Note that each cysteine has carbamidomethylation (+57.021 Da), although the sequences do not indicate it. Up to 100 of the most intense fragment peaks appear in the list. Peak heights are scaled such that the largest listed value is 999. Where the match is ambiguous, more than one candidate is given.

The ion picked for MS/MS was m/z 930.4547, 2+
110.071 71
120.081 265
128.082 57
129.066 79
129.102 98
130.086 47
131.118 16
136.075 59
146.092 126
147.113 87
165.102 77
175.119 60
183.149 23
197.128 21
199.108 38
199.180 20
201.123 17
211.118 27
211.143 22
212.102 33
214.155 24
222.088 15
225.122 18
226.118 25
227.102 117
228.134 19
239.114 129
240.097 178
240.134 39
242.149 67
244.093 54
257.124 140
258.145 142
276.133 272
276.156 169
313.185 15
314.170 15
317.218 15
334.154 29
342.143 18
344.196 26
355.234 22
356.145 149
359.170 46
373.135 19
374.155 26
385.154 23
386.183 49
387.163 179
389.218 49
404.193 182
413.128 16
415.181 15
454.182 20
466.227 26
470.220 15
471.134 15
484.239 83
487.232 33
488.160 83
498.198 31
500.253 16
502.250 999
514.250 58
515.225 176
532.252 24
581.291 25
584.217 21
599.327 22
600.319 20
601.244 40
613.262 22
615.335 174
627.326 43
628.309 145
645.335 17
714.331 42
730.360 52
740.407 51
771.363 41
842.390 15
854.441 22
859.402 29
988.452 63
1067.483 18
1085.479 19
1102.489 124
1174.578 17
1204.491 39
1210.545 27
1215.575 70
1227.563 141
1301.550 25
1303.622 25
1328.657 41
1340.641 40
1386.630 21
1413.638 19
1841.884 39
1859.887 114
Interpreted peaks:
m/z 147.113: y1 +K
m/z 276.156: y2 +E
m/z 502.250: y4 +PE
m/z 615.335: y5 +I
m/z 730.360: y6 +D
m/z 859.402: y7 +E
m/z 988.452: y8 +E
m/z 1102.489: y9 +N
m/z 1215.575: y10 +I
m/z 1328.657: y11 +L
m/z 257.124: b2 +QQ
m/z 404.193: b3 +F
m/z 532.252: b4 +Q
m/z 645.335: b5 +L
m/z 129.102: y1-H2O
m/z 130.086: y1-NH3
m/z 258.145: y2-H2O
m/z 484.239: y4-H2O
m/z 239.114: b2-H2O
m/z 240.097: b2-NH3
m/z 386.183: b3-H2O
m/z 387.163: b3-NH3
m/z 515.225: b4-NH3
m/z 627.326: b5-H2O
m/z 628.309: b5-NH3
m/z 740.407: b6-H2O
m/z 1227.563: b10-H2O
m/z 1340.641: b11-H2O
m/z 183.149: int. IP-CO
m/z 199.108: int. PE-CO
m/z 211.143: int. IP
m/z 214.155: int. QL-CO
m/z 227.102: int. PE
m/z 228.134: int. IN
m/z 242.149: int. QL
m/z 244.093: int. NE
m/z 276.133: int. QF
m/z 355.234: int. QLI
m/z 356.145: int. PEE
m/z 373.135: int. NEE
m/z 389.218: int. FQL
m/z 488.160: int. NEED
m/z 120.081: imm F
Rank 1: QQFQLINEEDIPEEK (confidence 99%)
Mods: none; Formula: C81H126N20O30; Monoisotopic mass: 1858.8949 Da; Mass error: -0.0 ppm; Cleavages seen: 12 of 14; Protein's organism: Spodoptera frugiperda

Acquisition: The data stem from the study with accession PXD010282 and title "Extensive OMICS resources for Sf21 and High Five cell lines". Species listed for the study: Spodoptera frugiperda and Trichoplusia ni. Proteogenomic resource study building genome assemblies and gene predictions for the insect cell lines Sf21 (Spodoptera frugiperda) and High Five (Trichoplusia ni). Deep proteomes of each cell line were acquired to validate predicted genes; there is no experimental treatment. Sample details: strain: Sf21; material: cells; extract: tryptic peptides, high pH reversed-phase prefractionated; method: MaxQuant Andromeda peak list, HCD FTMS. The proteins were cleaved with trypsin. The software merged each recognised isotope cluster into one peak at charge 1.